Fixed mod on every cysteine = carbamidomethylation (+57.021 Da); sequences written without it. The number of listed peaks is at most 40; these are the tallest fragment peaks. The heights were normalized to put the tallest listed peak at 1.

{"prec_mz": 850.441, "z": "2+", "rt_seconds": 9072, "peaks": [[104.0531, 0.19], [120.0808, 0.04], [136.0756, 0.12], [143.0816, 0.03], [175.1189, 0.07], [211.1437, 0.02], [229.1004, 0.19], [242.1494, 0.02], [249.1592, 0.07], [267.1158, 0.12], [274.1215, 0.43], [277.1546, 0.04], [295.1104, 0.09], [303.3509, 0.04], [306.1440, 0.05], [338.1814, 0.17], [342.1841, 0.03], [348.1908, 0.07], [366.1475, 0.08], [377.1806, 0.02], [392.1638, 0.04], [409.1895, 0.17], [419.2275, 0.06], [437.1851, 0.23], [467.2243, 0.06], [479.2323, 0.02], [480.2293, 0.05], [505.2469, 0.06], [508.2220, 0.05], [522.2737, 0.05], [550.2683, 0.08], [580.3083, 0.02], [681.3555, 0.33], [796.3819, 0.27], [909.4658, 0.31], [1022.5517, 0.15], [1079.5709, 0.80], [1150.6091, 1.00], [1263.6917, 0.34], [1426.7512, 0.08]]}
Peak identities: 175.12 -> y1; 338.18 -> y2; 467.22 -> y3; 580.31 -> y4; 681.36 -> y5; 796.38 -> y6; 909.47 -> y7; 1022.55 -> y8; 1079.57 -> y9; 1150.61 -> y10; 1263.69 -> y11; 1426.75 -> y12; 143.08 -> b2; 274.12 -> b3; 437.19 -> b4; 550.27 -> b5; 409.19 -> a4; 522.27 -> a5; 242.15 -> IAG internal; 249.16 -> YI-CO internal; 267.12 -> MY-CO internal; 277.15 -> YI internal; 295.11 -> MY internal; 348.19 -> YIA internal; 366.15 -> AMY internal; 479.23 -> AMYI internal; 104.05 -> M immonium; 136.08 -> Y immonium
Possible sequences: {"AAMYIAGLIDTLEYR": "99%"}
Modified residues: none | Explained intensity: 89% | Cleavages seen: 13 of 14 | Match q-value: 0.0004 | Precursor neutral mass: 1698.867 Da

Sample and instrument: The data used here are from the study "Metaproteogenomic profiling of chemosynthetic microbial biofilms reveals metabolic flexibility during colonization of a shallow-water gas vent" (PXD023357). Sample details: organism: microbial mat metagenome (Epsilon- and Gammaproteobacteria); material: filamentous microbial biofilm; setting: shallow-water marine gas vent, about 3 m depth; extract: total protein, Laemmli buffer and urea, in-gel trypsin digest; method: label-free nanoLC-MS/MS, C18, Q Exactive HF, data-dependent acquisition. Protein cleavage by trypsin.